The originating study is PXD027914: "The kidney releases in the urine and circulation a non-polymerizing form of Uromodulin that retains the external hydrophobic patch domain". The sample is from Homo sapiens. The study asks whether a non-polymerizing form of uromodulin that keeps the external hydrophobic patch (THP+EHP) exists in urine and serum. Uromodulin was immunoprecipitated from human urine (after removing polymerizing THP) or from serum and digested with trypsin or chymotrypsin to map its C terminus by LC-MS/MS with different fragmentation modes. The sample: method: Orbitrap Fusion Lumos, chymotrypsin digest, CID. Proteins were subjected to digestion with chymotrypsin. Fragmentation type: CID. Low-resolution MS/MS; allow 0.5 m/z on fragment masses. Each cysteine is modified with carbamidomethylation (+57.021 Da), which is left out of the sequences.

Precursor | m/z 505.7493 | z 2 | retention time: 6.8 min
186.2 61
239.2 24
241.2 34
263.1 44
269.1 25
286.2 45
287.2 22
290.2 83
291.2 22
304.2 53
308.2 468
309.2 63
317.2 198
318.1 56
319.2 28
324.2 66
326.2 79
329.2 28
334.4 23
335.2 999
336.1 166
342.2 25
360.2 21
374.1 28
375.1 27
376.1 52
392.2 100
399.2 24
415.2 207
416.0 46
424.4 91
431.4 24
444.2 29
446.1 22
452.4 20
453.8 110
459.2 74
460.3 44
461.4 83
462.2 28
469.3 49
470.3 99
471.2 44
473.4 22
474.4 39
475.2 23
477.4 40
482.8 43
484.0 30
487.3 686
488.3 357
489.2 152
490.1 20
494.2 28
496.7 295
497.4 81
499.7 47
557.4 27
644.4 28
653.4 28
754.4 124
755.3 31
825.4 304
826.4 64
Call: GKATERADY 99%
Modified residues: none
Elemental formula: C42H67N13O16
Intensity explained: 31%
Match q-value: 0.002
Source protein: Agrin (AGRN, O00468)
Measured neutral mass: 1009.484 Da
Cleavage: one end was not made by the enzyme
Order not shown by the fragments: G1-K2, R6-D8
Ion assignments:
487.3,b5
825.4,y7
496.7,prec-18(2+)
415.2,b8(2+)
754.4,y6
470.3,b5-17
826.4,y7 iso1
186.2,b2
469.3,b5-18
755.3,y6 iso1
653.4,y5
239.2,b3-18